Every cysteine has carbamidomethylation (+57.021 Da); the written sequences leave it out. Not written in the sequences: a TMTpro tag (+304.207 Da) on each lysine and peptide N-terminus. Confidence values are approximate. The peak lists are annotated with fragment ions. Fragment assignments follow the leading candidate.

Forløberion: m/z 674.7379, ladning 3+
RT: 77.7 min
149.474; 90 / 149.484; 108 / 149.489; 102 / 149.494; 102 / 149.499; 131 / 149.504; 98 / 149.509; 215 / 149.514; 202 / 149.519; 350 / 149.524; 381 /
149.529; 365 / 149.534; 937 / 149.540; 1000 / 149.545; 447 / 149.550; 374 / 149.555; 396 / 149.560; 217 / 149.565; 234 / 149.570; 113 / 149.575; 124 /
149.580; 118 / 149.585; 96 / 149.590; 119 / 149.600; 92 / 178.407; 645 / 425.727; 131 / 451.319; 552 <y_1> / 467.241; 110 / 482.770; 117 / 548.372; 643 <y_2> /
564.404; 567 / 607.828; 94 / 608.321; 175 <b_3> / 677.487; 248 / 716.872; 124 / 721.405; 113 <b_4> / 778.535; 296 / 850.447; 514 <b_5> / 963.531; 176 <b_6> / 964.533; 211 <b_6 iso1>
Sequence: SSEIEILAVDLPK - confident, 99%
Calculated monoisotopic mass: 2021.1906 Da; Cleavages seen: 6 of 12; Species: Homo sapiens; Residues the ladder does not order: S1-E3, L7-L11

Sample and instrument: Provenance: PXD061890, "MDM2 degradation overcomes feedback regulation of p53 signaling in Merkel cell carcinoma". The sample material stems from Homo sapiens. Cells lysed in 8 M urea/EPPS, reduced (TCEP), alkylated (iodoacetamide), methanol-chloroform precipitated, trypsin digested, TMT labelled and fractionated; analysed on Orbitrap Fusion Lumos. The proteins underwent trypsin digestion. Instrument and fragmentation method: Orbitrap Fusion Lumos, HCD.